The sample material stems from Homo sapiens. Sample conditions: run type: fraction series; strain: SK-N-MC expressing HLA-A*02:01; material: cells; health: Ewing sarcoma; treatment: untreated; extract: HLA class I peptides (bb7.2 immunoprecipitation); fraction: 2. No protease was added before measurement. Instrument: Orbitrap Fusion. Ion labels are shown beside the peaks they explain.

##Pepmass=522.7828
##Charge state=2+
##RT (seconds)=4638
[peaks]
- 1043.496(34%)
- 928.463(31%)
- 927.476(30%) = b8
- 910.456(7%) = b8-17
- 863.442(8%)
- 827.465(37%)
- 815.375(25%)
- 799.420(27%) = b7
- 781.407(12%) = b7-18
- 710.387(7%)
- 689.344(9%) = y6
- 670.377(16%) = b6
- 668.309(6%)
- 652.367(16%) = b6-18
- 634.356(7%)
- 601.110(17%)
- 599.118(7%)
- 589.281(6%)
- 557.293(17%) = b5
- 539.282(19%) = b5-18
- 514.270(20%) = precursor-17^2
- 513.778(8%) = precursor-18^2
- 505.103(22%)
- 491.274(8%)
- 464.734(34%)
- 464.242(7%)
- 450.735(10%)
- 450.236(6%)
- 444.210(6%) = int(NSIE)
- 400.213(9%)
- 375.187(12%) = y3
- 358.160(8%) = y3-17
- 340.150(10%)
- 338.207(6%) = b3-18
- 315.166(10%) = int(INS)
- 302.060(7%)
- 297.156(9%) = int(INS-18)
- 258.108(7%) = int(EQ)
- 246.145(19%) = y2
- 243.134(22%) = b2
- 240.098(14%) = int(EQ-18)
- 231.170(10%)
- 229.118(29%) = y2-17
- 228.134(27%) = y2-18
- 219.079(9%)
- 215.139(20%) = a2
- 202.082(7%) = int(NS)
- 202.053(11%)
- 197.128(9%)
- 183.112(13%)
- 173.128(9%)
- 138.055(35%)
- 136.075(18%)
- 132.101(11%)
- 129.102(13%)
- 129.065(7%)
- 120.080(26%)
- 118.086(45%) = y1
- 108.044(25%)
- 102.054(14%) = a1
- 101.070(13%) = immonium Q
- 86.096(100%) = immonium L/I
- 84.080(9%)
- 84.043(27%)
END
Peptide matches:
1. ELINSIEQV - 99%
Precursor mass error: +1.1 ppm | Share of listed intensity explained: 51% | Bond coverage: 6 of 8 | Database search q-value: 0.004 | Observed mass: 1043.551 Da | Order not fixed by the main ion series: E1-L2, N4-S5
Probable second peptide in the scan: AM[Oxidation]SSKFFLV, 2+, precursor 523.27. Ions: b2 219.079, y2 231.170, b6 668.309, b7 815.375, y7 827.465, b8 928.463